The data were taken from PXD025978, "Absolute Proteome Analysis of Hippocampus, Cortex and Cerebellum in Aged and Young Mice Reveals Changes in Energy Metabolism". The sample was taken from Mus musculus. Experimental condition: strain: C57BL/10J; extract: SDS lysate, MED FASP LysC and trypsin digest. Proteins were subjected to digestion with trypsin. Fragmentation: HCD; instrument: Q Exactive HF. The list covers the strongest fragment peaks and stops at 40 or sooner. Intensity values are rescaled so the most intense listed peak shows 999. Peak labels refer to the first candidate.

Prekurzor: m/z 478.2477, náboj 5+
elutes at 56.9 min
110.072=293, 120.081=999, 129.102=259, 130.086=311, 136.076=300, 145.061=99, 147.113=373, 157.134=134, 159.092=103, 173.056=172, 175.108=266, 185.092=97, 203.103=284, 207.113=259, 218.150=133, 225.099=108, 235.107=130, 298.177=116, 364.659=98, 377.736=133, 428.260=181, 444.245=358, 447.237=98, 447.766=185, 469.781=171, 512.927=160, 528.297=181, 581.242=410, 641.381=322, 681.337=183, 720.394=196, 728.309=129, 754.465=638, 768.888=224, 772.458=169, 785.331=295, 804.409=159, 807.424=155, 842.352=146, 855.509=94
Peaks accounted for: [(147.113, "y1"), (447.237, "y3"), (681.337, "y5"), (225.099, "b2"), (768.888, "b13^2"), (512.927, "b13^3"), (804.409, "b14^2"), (129.102, "y1-18"), (130.086, "y1-17"), (110.072, "imm H"), (120.081, "imm F"), (136.076, "imm Y")]
Putative peptide: SHHSLDRRELSFAAVSFYHK - fairly high, 90%
Elemental formula: C107H159N33O30
Theoretical neutral mass: 2386.1931 Da
Bond coverage: 6 of 19
Protein match: Fatty acid synthase (Fasn, P19096)
Position in protein: 2400-2419
Measured neutral mass: 2386.202 Da